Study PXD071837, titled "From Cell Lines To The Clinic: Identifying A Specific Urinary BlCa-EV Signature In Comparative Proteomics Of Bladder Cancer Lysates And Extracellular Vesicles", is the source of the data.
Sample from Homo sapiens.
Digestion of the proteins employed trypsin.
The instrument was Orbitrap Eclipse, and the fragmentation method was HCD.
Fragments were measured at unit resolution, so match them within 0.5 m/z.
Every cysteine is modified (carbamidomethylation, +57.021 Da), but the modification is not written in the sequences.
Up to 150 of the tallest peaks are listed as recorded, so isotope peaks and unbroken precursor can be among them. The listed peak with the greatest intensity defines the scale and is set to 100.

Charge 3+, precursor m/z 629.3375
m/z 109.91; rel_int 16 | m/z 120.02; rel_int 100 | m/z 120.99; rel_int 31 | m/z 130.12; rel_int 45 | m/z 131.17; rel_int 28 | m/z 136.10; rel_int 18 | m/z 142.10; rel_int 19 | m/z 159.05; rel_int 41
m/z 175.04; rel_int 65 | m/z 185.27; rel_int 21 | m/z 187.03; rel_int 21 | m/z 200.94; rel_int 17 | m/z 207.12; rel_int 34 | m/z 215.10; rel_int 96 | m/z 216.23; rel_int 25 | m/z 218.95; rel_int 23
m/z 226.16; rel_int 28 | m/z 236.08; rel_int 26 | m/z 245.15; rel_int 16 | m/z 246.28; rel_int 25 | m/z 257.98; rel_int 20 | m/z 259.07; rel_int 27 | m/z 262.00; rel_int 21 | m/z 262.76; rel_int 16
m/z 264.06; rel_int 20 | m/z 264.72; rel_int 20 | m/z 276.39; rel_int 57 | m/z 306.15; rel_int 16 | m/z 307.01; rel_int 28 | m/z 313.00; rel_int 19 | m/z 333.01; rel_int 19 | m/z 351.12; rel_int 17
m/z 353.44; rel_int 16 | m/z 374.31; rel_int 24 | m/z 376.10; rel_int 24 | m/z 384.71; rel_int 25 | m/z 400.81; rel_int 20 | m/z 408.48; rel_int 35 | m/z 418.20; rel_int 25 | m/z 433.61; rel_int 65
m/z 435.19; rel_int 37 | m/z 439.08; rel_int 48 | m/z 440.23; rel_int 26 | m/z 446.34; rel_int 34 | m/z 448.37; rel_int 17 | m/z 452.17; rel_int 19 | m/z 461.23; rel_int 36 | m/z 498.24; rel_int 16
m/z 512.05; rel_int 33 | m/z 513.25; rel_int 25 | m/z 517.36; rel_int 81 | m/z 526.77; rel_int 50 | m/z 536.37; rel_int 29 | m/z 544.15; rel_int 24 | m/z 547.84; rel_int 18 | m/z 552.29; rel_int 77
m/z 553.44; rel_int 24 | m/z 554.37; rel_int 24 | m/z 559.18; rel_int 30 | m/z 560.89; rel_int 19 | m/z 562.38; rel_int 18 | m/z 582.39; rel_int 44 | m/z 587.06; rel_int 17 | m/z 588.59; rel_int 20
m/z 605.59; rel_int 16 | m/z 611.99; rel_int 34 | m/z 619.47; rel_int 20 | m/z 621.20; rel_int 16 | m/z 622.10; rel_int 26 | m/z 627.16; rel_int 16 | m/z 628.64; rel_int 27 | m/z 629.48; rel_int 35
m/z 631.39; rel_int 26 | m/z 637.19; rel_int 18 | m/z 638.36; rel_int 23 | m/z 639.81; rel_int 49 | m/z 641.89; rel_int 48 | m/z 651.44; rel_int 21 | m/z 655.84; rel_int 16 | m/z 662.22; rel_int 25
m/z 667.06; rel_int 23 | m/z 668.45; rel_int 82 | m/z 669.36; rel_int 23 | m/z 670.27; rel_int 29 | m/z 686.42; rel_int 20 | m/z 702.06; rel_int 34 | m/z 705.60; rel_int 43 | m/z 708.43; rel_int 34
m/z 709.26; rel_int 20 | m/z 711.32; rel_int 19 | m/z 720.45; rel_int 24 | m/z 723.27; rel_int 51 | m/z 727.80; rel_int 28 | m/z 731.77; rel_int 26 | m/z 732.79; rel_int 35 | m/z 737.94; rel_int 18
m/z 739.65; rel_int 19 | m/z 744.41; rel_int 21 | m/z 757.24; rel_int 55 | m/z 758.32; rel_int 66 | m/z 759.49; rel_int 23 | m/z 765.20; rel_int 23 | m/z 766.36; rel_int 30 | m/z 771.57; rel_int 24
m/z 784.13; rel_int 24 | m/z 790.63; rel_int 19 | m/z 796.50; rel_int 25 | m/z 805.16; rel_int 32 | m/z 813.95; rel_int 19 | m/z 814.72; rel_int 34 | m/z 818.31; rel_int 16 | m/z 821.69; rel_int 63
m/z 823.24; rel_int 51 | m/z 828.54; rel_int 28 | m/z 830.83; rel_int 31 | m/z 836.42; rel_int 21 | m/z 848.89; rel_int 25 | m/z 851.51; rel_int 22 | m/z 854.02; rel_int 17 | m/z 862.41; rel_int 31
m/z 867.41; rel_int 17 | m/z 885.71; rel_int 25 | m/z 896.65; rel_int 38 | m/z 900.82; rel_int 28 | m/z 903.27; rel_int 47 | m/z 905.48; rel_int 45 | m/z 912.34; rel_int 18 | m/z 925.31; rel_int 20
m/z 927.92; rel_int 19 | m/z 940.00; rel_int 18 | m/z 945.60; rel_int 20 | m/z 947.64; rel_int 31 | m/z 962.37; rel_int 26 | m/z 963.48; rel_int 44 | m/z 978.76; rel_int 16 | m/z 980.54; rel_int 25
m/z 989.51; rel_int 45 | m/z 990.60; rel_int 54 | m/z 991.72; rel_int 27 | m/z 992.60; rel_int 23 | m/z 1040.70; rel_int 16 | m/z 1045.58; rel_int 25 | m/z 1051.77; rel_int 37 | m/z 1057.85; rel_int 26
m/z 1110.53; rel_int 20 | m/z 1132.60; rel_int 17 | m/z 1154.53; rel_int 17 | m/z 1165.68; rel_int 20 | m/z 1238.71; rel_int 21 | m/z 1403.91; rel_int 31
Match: EILQCHSLFQIALASR
Certainty: very high, 99%
Also possible: none in contention
PTMs: only the fixed ones | Monoisotopic mass: 1884.9880 Da | Matched intensity: 15% | Bond coverage: 10 of 15 | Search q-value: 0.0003
Fragment ions: {"175.04": "y1", "262.00": "y2", "333.01": "y3", "446.34": "y4", "517.36": "y5", "758.32": "y7", "905.48": "y8", "622.10": "y11^2", "702.06": "y12^2", "766.36": "y13^2", "215.10": "a2", "109.91": "H immonium", "120.02": "F immonium", "759.49": "y7 iso1"}